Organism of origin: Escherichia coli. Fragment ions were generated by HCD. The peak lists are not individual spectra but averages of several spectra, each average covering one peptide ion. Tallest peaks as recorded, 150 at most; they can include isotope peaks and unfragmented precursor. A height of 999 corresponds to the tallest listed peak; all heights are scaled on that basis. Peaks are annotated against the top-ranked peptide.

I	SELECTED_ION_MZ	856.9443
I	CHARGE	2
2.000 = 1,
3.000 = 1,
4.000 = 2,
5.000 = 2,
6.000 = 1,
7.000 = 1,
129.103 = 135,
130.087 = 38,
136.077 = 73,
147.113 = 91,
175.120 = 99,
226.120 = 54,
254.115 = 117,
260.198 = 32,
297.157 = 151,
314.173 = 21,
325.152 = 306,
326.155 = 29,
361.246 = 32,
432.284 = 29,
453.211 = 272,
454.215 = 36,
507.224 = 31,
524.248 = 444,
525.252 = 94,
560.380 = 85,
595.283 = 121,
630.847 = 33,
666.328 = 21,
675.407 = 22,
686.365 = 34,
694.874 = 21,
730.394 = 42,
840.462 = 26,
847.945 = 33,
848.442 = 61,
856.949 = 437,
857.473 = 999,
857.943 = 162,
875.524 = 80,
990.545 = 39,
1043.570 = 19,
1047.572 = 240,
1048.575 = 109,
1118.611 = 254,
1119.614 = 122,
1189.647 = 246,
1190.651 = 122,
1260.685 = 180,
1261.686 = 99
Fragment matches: y1 +K = 147.113, y2 +L = 260.198, y3 +T = 361.246, y4 +A = 432.284, y5 +K = 560.380, y6 +D = 675.407, y8 +SL = 875.524, y9 +D = 990.545, y10 +G = 1047.572, y11 +A = 1118.611, y12 +A = 1189.647, y13 +A = 1260.685, y13++ = 630.847, y14++ +Q = 694.874, y15++ +A = 730.394, b3 +Q[-17.0265]AA = 254.115, b4 +A = 325.152, b5 +Q = 453.211, b6 +A = 524.248, b7 +A = 595.283, b8 +A = 666.328, y1-H2O = 129.103, y1-NH3 = 130.087, y14-NH3++ = 686.365, b6-NH3 = 507.224, a3 = 226.120, a4 = 297.157, prec-H2O++ = 847.945, prec-NH3++ = 848.442, prec++ = 856.949, b4 isotope = 326.155, b5 isotope = 454.215, b6 isotope = 525.252, y10 isotope = 1048.575, y11 isotope = 1119.614, y12 isotope = 1190.651, y13 isotope = 1261.686
Call: Q[-17.0265]AAAQAAAGDSLDKATLK
Conf.: 99%
Modifications: cyclisation to pyroglutamate on Q1
Calculated monoisotopic mass: 1711.8741 Da
Bond coverage: 14 of 17
Protein match: Signal peptidase I (lepB, P00803)
Residues: 35-52